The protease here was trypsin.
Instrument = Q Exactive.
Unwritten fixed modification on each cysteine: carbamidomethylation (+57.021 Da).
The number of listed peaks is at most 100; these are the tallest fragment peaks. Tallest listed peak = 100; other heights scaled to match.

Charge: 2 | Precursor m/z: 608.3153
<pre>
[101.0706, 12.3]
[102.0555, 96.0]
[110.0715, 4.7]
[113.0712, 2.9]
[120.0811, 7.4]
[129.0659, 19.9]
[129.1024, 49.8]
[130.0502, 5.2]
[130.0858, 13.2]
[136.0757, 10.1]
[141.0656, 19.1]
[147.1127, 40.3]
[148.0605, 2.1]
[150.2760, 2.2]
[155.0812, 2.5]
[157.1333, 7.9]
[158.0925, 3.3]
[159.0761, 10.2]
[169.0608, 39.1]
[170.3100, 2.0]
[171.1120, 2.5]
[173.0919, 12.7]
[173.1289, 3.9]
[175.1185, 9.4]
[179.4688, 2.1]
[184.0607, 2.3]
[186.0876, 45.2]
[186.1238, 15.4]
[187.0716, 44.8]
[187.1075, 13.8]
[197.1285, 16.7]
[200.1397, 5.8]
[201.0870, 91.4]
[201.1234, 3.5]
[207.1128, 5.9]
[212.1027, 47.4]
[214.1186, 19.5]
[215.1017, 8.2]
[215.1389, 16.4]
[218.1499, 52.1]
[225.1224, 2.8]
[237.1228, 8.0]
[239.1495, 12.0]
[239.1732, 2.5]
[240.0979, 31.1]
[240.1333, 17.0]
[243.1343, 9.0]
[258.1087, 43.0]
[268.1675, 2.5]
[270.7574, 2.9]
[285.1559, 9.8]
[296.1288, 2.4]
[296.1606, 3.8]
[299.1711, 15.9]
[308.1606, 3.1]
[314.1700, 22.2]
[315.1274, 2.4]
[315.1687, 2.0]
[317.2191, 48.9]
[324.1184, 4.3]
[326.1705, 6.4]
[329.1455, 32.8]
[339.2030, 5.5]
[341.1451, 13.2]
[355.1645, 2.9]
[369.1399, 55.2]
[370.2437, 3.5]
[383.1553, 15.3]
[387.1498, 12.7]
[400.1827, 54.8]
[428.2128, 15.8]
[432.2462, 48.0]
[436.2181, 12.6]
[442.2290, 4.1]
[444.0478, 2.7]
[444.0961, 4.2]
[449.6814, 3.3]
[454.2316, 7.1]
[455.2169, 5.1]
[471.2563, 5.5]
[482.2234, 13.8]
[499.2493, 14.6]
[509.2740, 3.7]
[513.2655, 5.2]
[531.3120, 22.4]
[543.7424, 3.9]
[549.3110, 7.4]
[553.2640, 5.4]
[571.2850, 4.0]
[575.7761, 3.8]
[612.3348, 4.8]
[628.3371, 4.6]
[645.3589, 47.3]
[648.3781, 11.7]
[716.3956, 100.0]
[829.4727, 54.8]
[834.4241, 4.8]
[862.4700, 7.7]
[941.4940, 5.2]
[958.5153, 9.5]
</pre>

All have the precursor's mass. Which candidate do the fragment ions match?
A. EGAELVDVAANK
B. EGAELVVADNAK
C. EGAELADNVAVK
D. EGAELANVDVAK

Option D.

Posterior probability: 0.99
Peak labels: 101.0706 int GA-CO, 102.0555 a(1)+, 129.0659 int GA, 129.1024 y(1)-H2O+, 130.0858 y(1)-NH3+, 147.1127 y(1)+, 158.0925 int AN-CO, 159.0761 a(2)+, 169.0608 b(2)-H2O+, 171.1120 int VA, 173.0919 int AE-CO, 186.0876 int AN, 186.1238 int NV-CO, 187.0716 b(2)+, 187.1075 int VD-CO, 200.1397 y(2)-H2O+, 201.0870 int AE, 201.1234 y(2)-NH3+, 214.1186 int NV, 215.1017 int VD, 215.1389 int EL-CO, 218.1499 y(2)+, 225.1224 int EL-H2O, 240.0979 b(3)-H2O+, 243.1343 int EL, 258.1087 b(3)+, 285.1559 int ANV, 296.1606 int AEL-H2O, 299.1711 int LAN, 314.1700 int AEL, 317.2191 y(3)+, 329.1455 int NVD, 369.1399 b(4)-H2O+, 387.1498 b(4)+, 400.1827 int ANVD, 428.2128 int ELAN, 432.2462 y(4)+, 471.2563 y(9)-NH3++, 482.2234 b(5)-H2O+, 531.3120 y(5)+, 553.2640 b(6)-H2O+, 628.3371 y(6)-NH3+, 645.3589 y(6)+, 716.3956 y(7)+, 829.4727 y(8)+, 941.4940 y(9)-NH3+, 958.5153 y(9)+